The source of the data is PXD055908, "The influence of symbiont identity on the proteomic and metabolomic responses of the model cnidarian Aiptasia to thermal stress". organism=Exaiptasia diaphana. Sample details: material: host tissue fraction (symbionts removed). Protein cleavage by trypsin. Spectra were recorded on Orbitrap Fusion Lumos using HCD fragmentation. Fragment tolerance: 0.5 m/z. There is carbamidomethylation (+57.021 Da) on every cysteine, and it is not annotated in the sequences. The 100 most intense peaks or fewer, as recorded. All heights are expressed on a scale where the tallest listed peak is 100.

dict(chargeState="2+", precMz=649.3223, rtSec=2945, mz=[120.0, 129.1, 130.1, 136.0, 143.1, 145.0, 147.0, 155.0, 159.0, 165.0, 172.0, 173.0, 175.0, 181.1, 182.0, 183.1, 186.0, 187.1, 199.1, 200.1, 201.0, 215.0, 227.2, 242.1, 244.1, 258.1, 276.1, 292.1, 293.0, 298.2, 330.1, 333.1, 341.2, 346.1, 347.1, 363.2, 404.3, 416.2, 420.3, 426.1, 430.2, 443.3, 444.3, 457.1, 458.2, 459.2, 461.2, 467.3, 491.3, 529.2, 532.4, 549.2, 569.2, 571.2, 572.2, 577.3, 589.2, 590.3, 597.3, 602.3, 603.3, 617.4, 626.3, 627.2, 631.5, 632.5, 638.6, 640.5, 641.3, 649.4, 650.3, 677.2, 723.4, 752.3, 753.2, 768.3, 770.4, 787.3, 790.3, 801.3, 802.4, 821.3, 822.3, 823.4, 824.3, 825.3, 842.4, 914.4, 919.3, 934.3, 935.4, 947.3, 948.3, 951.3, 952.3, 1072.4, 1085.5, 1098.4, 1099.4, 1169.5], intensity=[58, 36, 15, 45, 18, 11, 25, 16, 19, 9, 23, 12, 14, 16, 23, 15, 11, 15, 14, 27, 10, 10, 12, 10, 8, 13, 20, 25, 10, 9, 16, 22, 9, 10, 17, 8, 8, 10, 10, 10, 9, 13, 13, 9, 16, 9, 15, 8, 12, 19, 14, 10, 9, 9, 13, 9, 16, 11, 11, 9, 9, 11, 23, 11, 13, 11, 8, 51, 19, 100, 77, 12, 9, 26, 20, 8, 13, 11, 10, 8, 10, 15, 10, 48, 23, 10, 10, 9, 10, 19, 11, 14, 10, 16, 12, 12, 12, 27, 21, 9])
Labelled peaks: 120.0 Imm-F, 129.1 y_1-H2O, 136.0 Imm-Y, 147.0 y_1, 159.0 Imm-W, 172.0 a_2, 182.0 b_2-H2O, 200.1 b_2, 330.1 b_3-NH3, 333.1 y_2, 347.1 b_3, 457.1 b_4-H2O, 458.2 b_4-NH3, 461.2 y_3, 529.2 b_5-NH3, 571.2 y_4-H2O, 572.2 y_4-NH3, 589.2 y_4, 640.5 p-H2O++, 752.3 y_5, 823.4 y_6, 824.3 y_6 isotope, 947.3 b_8-H2O, 951.3 y_7, 952.3 y_7 isotope, 1098.4 y_8, 1099.4 y_8 isotope, 1169.5 y_9
Ranked matches:
1. QAFQAYQQWK (99%)
Modified residues: none | Formula: C61H84N16O16 | Theoretical neutral mass: 1296.6251 Da | Share of listed intensity explained: 40% | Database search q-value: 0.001 | Protein's organism: Exaiptasia diaphana | Neutral mass: 1296.630 Da | Residues the ladder does not order: none